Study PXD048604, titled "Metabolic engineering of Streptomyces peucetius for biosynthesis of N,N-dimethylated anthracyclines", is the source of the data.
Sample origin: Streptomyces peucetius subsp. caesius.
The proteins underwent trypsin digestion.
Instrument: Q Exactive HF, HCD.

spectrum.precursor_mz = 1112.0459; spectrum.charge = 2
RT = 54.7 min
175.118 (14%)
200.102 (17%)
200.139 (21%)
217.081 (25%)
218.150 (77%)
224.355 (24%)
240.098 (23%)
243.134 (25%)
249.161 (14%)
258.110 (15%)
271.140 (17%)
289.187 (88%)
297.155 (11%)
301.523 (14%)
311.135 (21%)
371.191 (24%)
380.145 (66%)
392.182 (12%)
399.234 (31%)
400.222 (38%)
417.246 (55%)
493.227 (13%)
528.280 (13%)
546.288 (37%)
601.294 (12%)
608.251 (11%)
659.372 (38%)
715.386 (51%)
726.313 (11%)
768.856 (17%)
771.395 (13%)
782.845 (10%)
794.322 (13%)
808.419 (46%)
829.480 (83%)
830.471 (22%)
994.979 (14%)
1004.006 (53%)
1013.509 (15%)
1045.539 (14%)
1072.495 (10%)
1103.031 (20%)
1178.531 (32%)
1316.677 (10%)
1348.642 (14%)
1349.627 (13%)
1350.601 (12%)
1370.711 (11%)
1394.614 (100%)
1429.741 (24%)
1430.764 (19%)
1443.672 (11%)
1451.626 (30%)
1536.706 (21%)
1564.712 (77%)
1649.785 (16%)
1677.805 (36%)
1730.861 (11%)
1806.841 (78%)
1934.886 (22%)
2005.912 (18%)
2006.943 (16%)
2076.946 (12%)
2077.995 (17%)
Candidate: TDYLDADLRDTDGILEQAAK (confidence 99%)
Modified residues: none
Formula: C94H151N25O37
Monoisotopic mass: 2222.0703 Da
Precursor error: +3.1 ppm
Neutral mass: 2222.077 Da
Order not fixed by the main ion series: T1-D2, A6-D7, R9-D10, T11-D12
Identified fragments:
218.15	y2+
289.19	y3+
417.25	y4+
546.29	y5+
659.37	y6+
829.48	y8+
1045.54	y10+
1316.68	y12+
1429.74	y13+
715.39	y13++
808.42	y15++
1730.86	y16+
1004.01	y18++
217.08	b2+
380.15	b3+
493.23	b4+
608.25	b5+
794.32	b7+
1178.53	b10+
1394.61	b12+
1451.63	b13+
726.31	b13++
1564.71	b14+
1677.81	b15+
1806.84	b16+
1934.89	b17+
2005.91	b18+
2076.95	b19+
200.14	y2-H2O+
399.23	y4-H2O+
400.22	y4-NH3+
528.28	y5-H2O+
1103.03	p-H2O++
200.10	int. QA
240.10	int. EQ-H2O
243.13	int. LE
258.11	int. EQ
271.14	int. QAA
371.19	int. LEQ
392.18	int. DYL